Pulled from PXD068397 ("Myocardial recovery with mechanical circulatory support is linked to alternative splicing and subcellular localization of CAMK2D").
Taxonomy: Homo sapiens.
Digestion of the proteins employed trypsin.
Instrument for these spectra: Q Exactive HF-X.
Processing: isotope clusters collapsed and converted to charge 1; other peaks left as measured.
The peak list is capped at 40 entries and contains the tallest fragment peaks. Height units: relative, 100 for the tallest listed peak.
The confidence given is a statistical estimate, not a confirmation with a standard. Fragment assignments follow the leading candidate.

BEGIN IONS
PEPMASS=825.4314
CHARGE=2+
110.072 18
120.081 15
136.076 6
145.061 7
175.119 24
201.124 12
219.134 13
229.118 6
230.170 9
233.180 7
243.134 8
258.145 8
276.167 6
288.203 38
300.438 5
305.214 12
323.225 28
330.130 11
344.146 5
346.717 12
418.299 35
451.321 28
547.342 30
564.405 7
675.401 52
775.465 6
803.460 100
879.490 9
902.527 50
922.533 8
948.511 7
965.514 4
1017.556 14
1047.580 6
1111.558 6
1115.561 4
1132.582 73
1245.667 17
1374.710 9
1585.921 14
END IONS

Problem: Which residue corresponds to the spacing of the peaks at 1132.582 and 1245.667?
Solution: It works out to 113.085, which fits leucine or isoleucine (L/I) (residue mass 113.084).

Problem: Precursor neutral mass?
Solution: 1648.848 Da, the result of (m/z minus 1.00728) times 2.

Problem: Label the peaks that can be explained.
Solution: int. GS at 145.061, y2-H2O at 201.124, y2 at 219.134, int. DL at 229.118, int. LE at 243.134, y3-H2O at 258.145, whole tag at 305.214, int. VDD at 330.130, int. DDL at 344.146, b1 at 418.299, b2 at 547.342, b3 at 675.401, a4 at 775.465, b4 at 803.460, b5 at 902.527, b6 at 1017.556, b7-NH3 at 1115.561, b7 at 1132.582, b8 at 1245.667, b9 at 1374.710

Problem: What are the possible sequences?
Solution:
1. [TMTpro]-LEQQVDDLEGSL (almost certain, 99%)

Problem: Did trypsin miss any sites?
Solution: Missed cleavages: none.

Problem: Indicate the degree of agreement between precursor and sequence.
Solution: m/z calculated: 825.4313. Resulting error: +0.1 ppm.

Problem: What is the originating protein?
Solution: Myosin-2 (MYH2, Q9UKX2), residues 1033 to 1044; number of other genes with the same peptide: 5.